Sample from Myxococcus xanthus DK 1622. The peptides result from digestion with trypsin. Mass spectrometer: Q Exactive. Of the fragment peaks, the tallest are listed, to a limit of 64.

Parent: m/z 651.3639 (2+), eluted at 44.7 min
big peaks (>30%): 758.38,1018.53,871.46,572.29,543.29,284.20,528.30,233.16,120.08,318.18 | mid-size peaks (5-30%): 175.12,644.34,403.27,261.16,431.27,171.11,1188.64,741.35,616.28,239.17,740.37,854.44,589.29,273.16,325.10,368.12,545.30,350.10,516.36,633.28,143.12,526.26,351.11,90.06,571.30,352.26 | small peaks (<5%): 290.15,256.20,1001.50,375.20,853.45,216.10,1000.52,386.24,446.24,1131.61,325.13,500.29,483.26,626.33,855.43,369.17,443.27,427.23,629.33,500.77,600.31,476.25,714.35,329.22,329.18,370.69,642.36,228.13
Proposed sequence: IGIFINTPGVDR (prob. 0.99)
PTMs: none; Monoisotopic mass: 1300.7139 Da; Bond coverage: 10 of 11; Source protein: Protein translocase subunit SecY (secY, Q1D755); Taxon: Myxococcus xanthus; Measured neutral mass: 1300.713 Da
Identified fragments: y7 at 758.38; y9 at 1018.53; y8 at 871.46; y5 at 543.29; b3 at 284.20; int. IF-CO at 233.16; immonium F at 120.08; int. GIF at 318.18; y1 at 175.12; y6 at 644.34; a4 at 403.27; int. IF at 261.16; b4 at 431.27; b2 at 171.11; y11 at 1188.64; y7-NH3 at 741.35; y7-H2O at 740.37; y8-NH3 at 854.44; a2 at 143.12; y5-NH3 at 526.26; y2 at 290.15; a3 at 256.20; y9-NH3 at 1001.50; int. FIN at 375.20; y8-H2O at 853.45; int. NT at 216.10; y9-H2O at 1000.52; y4 at 446.24; y10 at 1131.61; y6-H2O at 626.33; y8-H2O 2+ at 427.23; y9-H2O 2+ at 500.77; int. FINT at 476.25; int. INT at 329.18; y7-H2O 2+ at 370.69; p-H2O 2+ at 642.36; int. IN at 228.13